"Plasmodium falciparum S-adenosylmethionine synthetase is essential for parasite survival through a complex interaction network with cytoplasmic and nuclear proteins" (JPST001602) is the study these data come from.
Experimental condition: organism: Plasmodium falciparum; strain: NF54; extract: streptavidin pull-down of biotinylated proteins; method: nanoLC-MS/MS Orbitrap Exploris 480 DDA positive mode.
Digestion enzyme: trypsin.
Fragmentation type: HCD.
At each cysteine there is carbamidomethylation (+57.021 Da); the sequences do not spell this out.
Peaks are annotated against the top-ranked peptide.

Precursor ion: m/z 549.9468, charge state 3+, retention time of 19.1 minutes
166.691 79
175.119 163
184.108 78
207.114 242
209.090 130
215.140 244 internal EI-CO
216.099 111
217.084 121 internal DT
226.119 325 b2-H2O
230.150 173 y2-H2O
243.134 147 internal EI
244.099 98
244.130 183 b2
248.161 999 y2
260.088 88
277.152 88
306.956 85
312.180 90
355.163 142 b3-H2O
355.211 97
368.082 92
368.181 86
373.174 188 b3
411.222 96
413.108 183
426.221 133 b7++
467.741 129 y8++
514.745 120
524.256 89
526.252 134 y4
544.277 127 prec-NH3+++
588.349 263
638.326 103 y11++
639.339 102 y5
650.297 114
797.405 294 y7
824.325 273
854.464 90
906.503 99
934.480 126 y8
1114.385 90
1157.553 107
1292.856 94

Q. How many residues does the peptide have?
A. A total of 14 residues.

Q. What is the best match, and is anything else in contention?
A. DKEIVEHSAIYDTK
ID confidence: very high, 99%

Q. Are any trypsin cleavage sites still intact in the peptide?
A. The peptide has 1, after K2.

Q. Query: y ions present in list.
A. y2, y4, y5, y7, y8 and y11.

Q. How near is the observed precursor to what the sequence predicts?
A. Referenced to the computed m/z of 549.9457, the error is +2.1 ppm.

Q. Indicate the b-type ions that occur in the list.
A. b2, b3 and b7.